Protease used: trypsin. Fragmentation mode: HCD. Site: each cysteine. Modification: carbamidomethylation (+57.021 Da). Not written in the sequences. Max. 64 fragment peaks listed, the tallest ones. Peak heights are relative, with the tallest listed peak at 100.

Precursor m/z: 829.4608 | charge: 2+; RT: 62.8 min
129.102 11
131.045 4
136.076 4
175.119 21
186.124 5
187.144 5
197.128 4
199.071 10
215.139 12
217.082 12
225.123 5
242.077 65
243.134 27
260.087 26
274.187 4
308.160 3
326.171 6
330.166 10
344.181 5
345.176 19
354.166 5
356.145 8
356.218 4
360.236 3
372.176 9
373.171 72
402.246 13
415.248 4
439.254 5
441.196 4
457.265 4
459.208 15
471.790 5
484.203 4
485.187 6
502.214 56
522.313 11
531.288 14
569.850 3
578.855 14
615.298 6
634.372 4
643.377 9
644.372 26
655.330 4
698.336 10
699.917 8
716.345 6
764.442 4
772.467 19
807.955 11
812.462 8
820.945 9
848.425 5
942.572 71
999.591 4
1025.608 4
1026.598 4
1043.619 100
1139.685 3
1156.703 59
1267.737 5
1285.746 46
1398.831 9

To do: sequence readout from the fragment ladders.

With m/z 829.4608 and charge 2+, the precursor has a neutral mass of 1656.907 Da.

The y-ion series, read from the C-terminus, with a start of 19.018 (water plus a proton):
y1 175.119: +156.101 = R
y2 274.187: +99.068 = V
y3 402.246: +128.059 = Q
y4 531.288: +129.042 = E
y5 644.372: +113.084 = L/I
y6 772.467: +128.095 = K
y8 942.572: +170.105 = a gap consistent with A + V, or G + L/I
y9 1043.619: +101.047 = T
y10 1156.703: +113.084 = L/I
y11 1285.746: +129.043 = E
y12 1398.831: +113.085 = L/I
Subtract the last y ion from the whole peptide (MH+): 259.08 = a gap consistent with C(+57.02) + V, or M + Q

b ions: N-terminus first, starting mass one proton (1.007):
b1 131.045: +130.038 = S with the terminal +43.01
b2 260.087: +129.042 = E
b3 373.171: +113.084 = L/I
b4 502.214: +129.043 = E
b5 615.298: +113.084 = L/I
b6 716.345: +101.047 = T

From these steps alone: (carb)-SELELT{170.105}KLEQVR. L stands for leucine or isoleucine, which have the same mass.

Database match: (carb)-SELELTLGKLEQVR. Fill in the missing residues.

The gap of 170.105 is LG, calculated 170.106.
The peptide's calculated mass is 1656.905 Da.

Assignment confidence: confident
Ion assignments:
- 1043.62: y9
- 373.17: b3
- 942.57: y8
- 242.08: b2-18
- 1156.70: y10
- 502.21: b4
- 1285.75: y11
- 243.13: int EL
- 260.09: b2
- 644.37: y5
- 175.12: y1
- 772.47: y6
- 345.18: a3
- 531.29: y4
- 578.86: y10(2+)
- 402.25: y3
- 215.14: int LT
- 522.31: y9(2+)
- 698.34: b6-18
- 643.38: y11(2+)
- 820.95: precursor-17(2+)
- 1398.83: y12
- 372.18: int ELE
- 699.92: y12(2+)
- 812.46: y7-17
- 716.35: b6
- 615.30: b5
- 326.17: int ELT-18
- 471.79: y8(2+)
- 344.18: int ELT
- 187.14: int LT-28
- 225.12: int EL-18
- 186.12: int GK
- 1267.74: y11-18
- 354.17: int ELE-18
- 1025.61: y9-18
- 457.27: int LELT
- 197.13: int LT-18
- 356.22: int LEL
- 634.37: y11-18(2+)
- 274.19: y2
- 764.44: y13(2+)
- 415.25: y7(2+)
- 1026.60: y9-17
- 484.20: b4-18
- 131.05: b1
- 569.85: y10-18(2+)
- 1139.69: y10-17